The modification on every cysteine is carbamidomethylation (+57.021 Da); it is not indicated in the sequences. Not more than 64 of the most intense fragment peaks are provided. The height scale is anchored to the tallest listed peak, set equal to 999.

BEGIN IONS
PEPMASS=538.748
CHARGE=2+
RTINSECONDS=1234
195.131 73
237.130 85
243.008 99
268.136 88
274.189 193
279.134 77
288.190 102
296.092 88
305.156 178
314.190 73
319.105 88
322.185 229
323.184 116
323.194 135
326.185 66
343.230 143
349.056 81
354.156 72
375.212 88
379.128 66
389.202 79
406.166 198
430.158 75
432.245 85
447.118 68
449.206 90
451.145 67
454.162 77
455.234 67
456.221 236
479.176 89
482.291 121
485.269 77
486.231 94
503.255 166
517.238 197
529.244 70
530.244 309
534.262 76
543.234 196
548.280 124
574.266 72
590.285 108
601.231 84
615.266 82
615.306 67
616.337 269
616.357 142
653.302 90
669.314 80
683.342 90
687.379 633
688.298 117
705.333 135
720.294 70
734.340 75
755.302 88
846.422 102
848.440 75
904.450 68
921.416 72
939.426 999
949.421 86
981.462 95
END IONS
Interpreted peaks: {"y2-NH3": 305.156, "y2": 322.185, "b3-H2O": 354.156, "y4-NH3": 517.238, "parent-NH3^2": 530.244, "y4": 534.262, "b5": 543.234, "y5-NH3": 574.266, "y6-NH3": 688.298, "y6": 705.333, "b7": 755.302, "y8-H2O": 921.416, "y8": 939.426}
What it could be: {"HSFNGPDFR": "probable"}
Mods: none
Molecular formula: C48H65N15O14
Theoretical neutral mass: 1075.4835 Da
Explained intensity: 33%
Cleavages seen: 4 of 8
Stretches of unproven order: S2-F3, N4-G5, P6-D7, F8-R9

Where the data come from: Protease used: trypsin. Instrument: timsTOF Pro.